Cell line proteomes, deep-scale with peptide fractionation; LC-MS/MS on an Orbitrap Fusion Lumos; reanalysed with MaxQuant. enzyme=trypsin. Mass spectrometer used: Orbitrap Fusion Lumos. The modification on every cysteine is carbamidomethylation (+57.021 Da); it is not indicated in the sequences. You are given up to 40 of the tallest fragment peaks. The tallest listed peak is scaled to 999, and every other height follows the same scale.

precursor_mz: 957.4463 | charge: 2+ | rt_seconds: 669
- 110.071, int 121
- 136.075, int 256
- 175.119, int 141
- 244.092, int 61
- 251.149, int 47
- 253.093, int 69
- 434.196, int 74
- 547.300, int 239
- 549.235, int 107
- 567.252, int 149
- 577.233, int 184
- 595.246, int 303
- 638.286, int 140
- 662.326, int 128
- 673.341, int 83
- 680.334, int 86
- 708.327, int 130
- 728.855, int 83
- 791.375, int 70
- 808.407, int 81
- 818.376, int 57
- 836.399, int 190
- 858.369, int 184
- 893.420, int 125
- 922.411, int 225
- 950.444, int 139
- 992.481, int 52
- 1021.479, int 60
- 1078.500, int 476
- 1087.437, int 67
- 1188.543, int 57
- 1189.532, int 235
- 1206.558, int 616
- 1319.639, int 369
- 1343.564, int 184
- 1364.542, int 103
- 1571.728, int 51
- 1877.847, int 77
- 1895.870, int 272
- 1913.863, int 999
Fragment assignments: immonium H (110.07) | y1 (175.12) | b2 (244.09) | int(HI) (251.15) | int(DH) (253.09) | y4 (547.30) | a5 (567.25) | b5-H2O (577.23) | b5 (595.25) | y5 (662.33) | a6 (680.33) | b6 (708.33) | y12++ (728.86) | y6 (791.38) | b7-H2O (818.38) | y7 (922.41) | b9 (992.48) | y8 (1021.48) | y9 (1078.50) | y10-H2O (1188.54) | y10-NH3 (1189.53) | y10 (1206.56) | y11 (1319.64) | y13 (1571.73)
Proposed peptides: {"ENVDHIQGVMEDMQLR": "99%"}
Modifications: none; Formula: C78H128N24O28S2; Calculated mass: 1912.8771 Da; Error: +0.5 ppm; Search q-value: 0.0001